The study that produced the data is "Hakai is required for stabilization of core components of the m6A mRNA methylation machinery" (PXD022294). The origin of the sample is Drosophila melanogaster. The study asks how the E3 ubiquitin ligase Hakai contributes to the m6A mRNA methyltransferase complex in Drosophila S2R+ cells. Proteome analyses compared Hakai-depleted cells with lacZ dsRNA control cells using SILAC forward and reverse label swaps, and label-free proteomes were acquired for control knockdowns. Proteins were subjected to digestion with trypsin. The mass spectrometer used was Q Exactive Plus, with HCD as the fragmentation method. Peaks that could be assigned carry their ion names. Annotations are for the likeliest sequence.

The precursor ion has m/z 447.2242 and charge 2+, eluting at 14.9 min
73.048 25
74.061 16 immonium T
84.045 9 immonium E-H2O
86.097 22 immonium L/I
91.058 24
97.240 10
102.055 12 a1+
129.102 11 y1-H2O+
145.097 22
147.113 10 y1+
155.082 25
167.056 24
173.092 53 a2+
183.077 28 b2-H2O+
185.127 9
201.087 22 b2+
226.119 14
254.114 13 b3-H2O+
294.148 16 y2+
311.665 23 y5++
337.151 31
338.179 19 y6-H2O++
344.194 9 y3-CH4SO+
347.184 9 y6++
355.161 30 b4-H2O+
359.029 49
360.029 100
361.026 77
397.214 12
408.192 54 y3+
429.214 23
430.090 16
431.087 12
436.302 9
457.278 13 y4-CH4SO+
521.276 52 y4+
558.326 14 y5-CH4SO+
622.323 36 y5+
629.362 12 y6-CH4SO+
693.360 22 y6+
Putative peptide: EAATLNM(ox)K
P(correct): 0.99
Intensity explained: 51%
Backbone bonds with an ion: 6 of 7
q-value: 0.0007
Protein match: Serine/threonine-protein phosphatase PP2A 65 kDa regulatory subunit (Pp2A-29B, P36179)
Location: 462-469
Protein's organism: Drosophila melanogaster
Stretches of unproven order: E1-A2